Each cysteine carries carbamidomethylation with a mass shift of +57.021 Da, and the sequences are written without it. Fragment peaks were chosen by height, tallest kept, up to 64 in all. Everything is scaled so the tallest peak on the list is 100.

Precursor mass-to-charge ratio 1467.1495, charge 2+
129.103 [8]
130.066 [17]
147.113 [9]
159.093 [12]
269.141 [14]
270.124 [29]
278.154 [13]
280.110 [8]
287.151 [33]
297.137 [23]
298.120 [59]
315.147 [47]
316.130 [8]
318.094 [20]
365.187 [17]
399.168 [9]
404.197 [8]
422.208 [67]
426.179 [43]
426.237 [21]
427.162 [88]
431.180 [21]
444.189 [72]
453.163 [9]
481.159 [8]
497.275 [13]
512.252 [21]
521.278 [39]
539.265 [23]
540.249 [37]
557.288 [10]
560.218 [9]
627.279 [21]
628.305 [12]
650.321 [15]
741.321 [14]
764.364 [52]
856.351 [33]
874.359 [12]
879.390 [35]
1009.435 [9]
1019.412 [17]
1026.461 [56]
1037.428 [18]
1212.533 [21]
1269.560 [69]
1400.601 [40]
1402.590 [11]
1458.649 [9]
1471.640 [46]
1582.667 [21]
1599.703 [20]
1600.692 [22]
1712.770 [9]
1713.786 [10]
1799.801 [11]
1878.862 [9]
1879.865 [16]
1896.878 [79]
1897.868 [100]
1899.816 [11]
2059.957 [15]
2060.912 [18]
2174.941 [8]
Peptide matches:
1. QWEISDDYPSLQAMGWFN(deam)NEVGSMK, probable
Mods: deamidation on N18
Calculated mass: 2932.2684 Da
Precursor mass error: +5.5 ppm
Backbone bonds with an ion: 21 of 24
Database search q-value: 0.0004
From protein: Beta-crystallin A3 (CRYBA1, P05813)
Organism: Homo sapiens
Measured neutral mass: 2932.284 Da
Fragment matches:
y1-H2O	129.103
y1	147.113
imm. W	159.093
y2	278.154
a2	287.151
b2-H2O	297.137
b2-NH3	298.120
b2	315.147
int(WE)	316.130
int(SDD)	318.094
y3	365.187
y4-H2O	404.197
y4	422.208
b3-H2O	426.179
int(PSLQ)	426.237
b3-NH3	427.162
int(ISDD)	431.180
b3	444.189
int(SDDY)	481.159
int(PSLQA)	497.275
y5	521.278
b4-H2O	539.265
b4-NH3	540.249
b5-NH3	627.279
y6	650.321
b6-H2O	741.321
y7	764.364
b7-H2O	856.351
b7	874.359
y8	879.390
y9-NH3	1009.435
b8-H2O	1019.412
y9	1026.461
b8	1037.428
y10	1212.533
y11	1269.560
y12	1400.601
y13	1471.640
y14-NH3	1582.667
y14	1599.703
y15	1712.770
y15 isotope	1713.786
y16	1799.801
y17-H2O	1878.862
y17-H2O isotope	1879.865
y17	1896.878
y17 isotope	1897.868
y19	2174.941

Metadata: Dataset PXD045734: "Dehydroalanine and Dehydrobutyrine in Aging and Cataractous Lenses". Sample source (organism): Homo sapiens. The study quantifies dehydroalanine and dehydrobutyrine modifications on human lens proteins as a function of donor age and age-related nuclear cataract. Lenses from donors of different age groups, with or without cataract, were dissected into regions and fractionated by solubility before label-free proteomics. Protein cleavage by trypsin. Setup: Q Exactive, HCD.